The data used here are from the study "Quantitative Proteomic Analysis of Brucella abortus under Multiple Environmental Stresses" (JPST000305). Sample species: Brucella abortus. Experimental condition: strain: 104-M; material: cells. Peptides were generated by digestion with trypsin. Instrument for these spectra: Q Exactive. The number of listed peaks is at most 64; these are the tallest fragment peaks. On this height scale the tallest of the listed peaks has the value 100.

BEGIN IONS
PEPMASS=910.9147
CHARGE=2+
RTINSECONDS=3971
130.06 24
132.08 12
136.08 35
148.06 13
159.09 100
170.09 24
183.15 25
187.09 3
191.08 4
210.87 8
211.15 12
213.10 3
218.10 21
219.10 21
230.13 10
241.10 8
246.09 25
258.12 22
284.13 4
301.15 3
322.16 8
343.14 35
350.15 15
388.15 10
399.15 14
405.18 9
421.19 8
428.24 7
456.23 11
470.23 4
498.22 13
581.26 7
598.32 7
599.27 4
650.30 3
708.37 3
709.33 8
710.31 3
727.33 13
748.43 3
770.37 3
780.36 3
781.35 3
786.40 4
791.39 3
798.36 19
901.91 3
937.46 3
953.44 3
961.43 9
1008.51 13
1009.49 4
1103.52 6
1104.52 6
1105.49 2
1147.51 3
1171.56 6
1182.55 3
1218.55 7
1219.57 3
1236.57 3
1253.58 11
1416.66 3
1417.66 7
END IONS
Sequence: NMPIPADDVTQAYWAE (almost certain)
Mods: none
Calculated monoisotopic mass: 1819.8087 Da
Mass error: +3.4 ppm
Matched intensity: 64%
Bond coverage: 9 of 15
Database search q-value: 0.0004
Protein match: ABC transporter, periplasmic substrate-binding protein (BruAb2_0952, Q576V0)
Position in protein: 477-492
Organism: Brucella abortus
Observed mass: 1819.815 Da
Ion assignments: {"136.08": "Y immonium", "148.06": "y1+", "159.09": "W immonium", "183.15": "internal PI-CO", "211.15": "internal PI", "218.10": "a2+", "219.10": "y2+", "230.13": "internal WA-CO", "246.09": "b2+", "258.12": "internal WA", "284.13": "internal PAD", "301.15": "internal TQA", "322.16": "internal YW-CO", "343.14": "b3+", "350.15": "internal YW", "399.15": "internal PADD", "405.18": "y3+", "421.19": "internal AYW", "428.24": "a4+", "456.23": "b4+", "498.22": "internal PADDV", "599.27": "internal PADDVT", "901.91": "parent-H2O++", "953.44": "b9+", "1182.55": "b11+", "1236.57": "b12-NH3+", "1253.58": "b12+", "1416.66": "b13+"}